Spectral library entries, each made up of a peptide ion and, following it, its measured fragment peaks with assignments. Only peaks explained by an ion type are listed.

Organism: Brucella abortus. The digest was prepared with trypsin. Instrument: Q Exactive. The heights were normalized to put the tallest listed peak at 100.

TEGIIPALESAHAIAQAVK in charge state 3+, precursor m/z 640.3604
(703.395,100) = y14++
(288.119,56) = b3
(231.099,54) = b2
(203.103,52) = a2
(373.208,30) = a4
(995.571,23) = y10
(1405.771,23) = y14
(401.204,20) = b4
(169.098,20) = internal-PA
(837.502,19) = y8
(759.939,17) = y15++
(1124.602,15) = y11
(654.867,13) = y13++
(411.225,12) = internal-PALE
(282.182,12) = internal-IPA
(147.113,12) = y1
(908.535,11) = y9
(700.436,10) = y7
(516.314,10) = y5
(129.103,9) = y1-H2O
(1237.671,9) = y12
(130.086,7) = y1-NH3
(143.118,6) = internal-GI-CO
(629.401,6) = y6
(171.113,5) = internal-GI
(317.219,4) = y3
(619.852,4) = y12++ M+1
(619.347,4) = y12++
Assignment confidence: 0.99

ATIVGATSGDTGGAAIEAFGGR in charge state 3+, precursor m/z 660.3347
(636.312,100) = y6
(507.269,78) = y5
(749.395,65) = y7
(820.433,51) = y8
(268.166,41) = b3-H2O
(436.232,32) = y4
(289.162,27) = y3
(1005.515,25) = y11
(173.092,20) = b2
(948.487,17) = y10
(175.119,15) = y1
(286.177,9) = b3
(120.081,8) = imm(F)
(618.303,7) = y6-H2O
(243.133,6) = internal-IE
(1088.536,6) = b13
(495.297,6) = b6-H2O
(155.082,5) = b2-H2O
(513.306,5) = b6
(419.208,5) = y4-NH3
Assignment confidence: 0.99

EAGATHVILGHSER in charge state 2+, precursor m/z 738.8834
(811.443,100) = y7
(910.513,74) = y8
(729.878,69) = precursor-H2O++
(698.357,46) = y6
(585.275,46) = y5
(1047.567,44) = y9
(175.120,36) = y1
(666.322,26) = b7
(549.241,25) = b6-H2O
(567.251,21) = b6
(524.290,20) = y9++
(1148.617,19) = y10
(638.845,16) = y12++
(674.360,13) = y13++
(779.403,13) = b8
(638.328,12) = a7
(574.815,12) = y10++
(892.490,11) = b9
(237.134,10) = internal-HV
(412.183,7) = b5-H2O
(648.311,7) = b7-H2O
(391.196,6) = y3
(209.141,5) = internal-HV-CO
(761.392,5) = b8-H2O
(239.113,5) = internal-TH
(528.253,4) = y4
(338.182,4) = internal-THV
Assignment confidence: 0.99

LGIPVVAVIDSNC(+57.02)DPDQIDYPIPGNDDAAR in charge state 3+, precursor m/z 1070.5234
(815.366,100) = y8
(1025.504,70) = y10
(408.186,19) = y8++
(1303.595,19) = y12
(1188.566,17) = y11
(466.300,16) = internal-PVVAV
(749.495,15) = b8
(367.235,13) = internal-GIPV
(569.257,12) = internal-PDQID
(579.388,12) = b6
(317.193,9) = y3
(183.150,9) = internal-IP-CO
(432.222,8) = y4
(296.197,8) = internal-PVV
(650.425,8) = b7
(480.317,7) = b5
(718.313,6) = y7
(928.455,6) = y9
(197.129,5) = internal-PV
(1170.561,5) = y11-H2O
(1453.749,5) = b14
(862.586,5) = b9
(175.119,5) = y1
(1416.673,5) = y13
(169.134,4) = internal-PV-CO
(136.076,4) = imm(Y)
(211.145,4) = internal-IP
(452.324,3) = a5
(721.495,3) = a8
(261.123,3) = internal-YP
(594.785,3) = y11++
(732.323,3) = internal-PDQIDY
(284.197,2) = b3
(661.290,2) = y6
(977.602,2) = b10
(376.151,2) = internal-DYP
Assignment confidence: 0.99